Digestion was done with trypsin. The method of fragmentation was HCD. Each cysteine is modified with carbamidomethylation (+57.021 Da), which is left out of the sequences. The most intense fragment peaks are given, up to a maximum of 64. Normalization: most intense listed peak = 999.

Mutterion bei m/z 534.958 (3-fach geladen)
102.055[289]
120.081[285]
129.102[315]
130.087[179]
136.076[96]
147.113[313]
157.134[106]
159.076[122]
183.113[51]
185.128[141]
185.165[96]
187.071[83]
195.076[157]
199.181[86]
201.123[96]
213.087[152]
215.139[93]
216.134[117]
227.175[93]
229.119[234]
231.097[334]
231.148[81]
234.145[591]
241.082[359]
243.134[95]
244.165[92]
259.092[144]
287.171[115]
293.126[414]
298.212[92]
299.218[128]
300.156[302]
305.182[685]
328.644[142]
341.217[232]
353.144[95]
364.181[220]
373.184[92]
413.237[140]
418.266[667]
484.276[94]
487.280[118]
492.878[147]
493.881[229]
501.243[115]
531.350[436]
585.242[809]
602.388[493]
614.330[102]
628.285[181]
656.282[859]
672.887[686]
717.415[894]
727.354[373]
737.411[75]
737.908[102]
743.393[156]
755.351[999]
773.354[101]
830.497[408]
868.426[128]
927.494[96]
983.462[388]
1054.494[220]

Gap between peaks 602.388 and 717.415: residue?
Peak-to-peak difference 115.027; matches aspartate (D), residue mass 115.027.

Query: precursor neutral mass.
It is 1601.852 Da, since (m/z − 1.00728) × 3 gives that value.

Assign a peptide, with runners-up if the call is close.
EEGMRAVLDALLASK (99%)

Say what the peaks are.
  755.351 b7-H2O
  717.415 y7
  656.282 b6-H2O
  585.242 b5-H2O
  672.887 y13++
  305.182 y3
  418.266 y4
  234.145 y2
  602.388 y6
  531.350 y5
  293.126 b5-H2O++
  830.497 y8
  983.462 b9-H2O
  241.082 b2-H2O
  231.097 a2
  129.102 y1-H2O
  147.113 y1
  300.156 int. LDA
  102.055 a1
  229.119 int. LD
  1054.494 b10-H2O
  130.087 y1-NH3
  259.092 b2
  328.644 b6-H2O++
  185.128 int. AL
  413.237 int. LDAL
  868.426 b8-H2O
  159.076 int. AS
  216.134 y2-H2O
  501.243 b9++
  287.171 y3-H2O
  157.134 int. AL-CO
  737.908 y14++ isotope
  773.354 b7
  201.123 y4-NH3++
  227.175 int. LL
  298.212 int. ALL
  199.181 int. LL-CO
  187.071 int. EG
  737.411 y14++

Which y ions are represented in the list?
y1, y2, y3, y4, y5, y6, y7, y8, y13 and y14.